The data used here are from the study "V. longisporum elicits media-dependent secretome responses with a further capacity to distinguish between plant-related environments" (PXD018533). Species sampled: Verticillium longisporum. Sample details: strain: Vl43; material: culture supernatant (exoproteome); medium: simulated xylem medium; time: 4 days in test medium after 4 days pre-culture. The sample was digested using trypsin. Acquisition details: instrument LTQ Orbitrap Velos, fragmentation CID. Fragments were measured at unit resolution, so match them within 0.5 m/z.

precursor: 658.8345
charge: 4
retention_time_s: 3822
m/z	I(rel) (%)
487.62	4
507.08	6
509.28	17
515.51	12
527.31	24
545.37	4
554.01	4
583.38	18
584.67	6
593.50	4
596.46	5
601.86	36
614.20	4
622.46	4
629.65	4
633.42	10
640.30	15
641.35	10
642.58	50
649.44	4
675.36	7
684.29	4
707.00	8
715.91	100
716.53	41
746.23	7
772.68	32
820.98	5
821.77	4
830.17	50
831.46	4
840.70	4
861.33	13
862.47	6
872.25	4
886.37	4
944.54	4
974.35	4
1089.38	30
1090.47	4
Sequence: TPDVAVYDIDLFDNTAETIAALHK
ID confidence: fairly high
Modified residues: none | Calculated mass: 2631.3068 Da | Intensity explained: 70% | Backbone bonds with an ion: 7 of 23 | Protein: alpha-galactosidase (BN1708_001584, A0A0G4L416) | Residues: 67-90 | Organism: Verticillium longisporum | Neutral mass: 2631.309 Da | Peptide ends: one end was not made by the enzyme | Stretches of unproven order: T1-V6, D13-K24
Peak assignments:
m/z 509.28: y14-H2O³⁺
m/z 515.51: y14³⁺
m/z 583.38: b6
m/z 601.86: b11²⁺
m/z 633.42: y12-H2O²⁺
m/z 642.58: y12²⁺
m/z 675.36: b12²⁺
m/z 715.91: y13²⁺
m/z 746.23: b7
m/z 772.68: y14²⁺
m/z 830.17: y15²⁺
m/z 861.33: b8
m/z 862.47: b8 13C
m/z 886.37: y16²⁺
m/z 974.35: b9
m/z 1089.38: b10
m/z 1090.47: b10 13C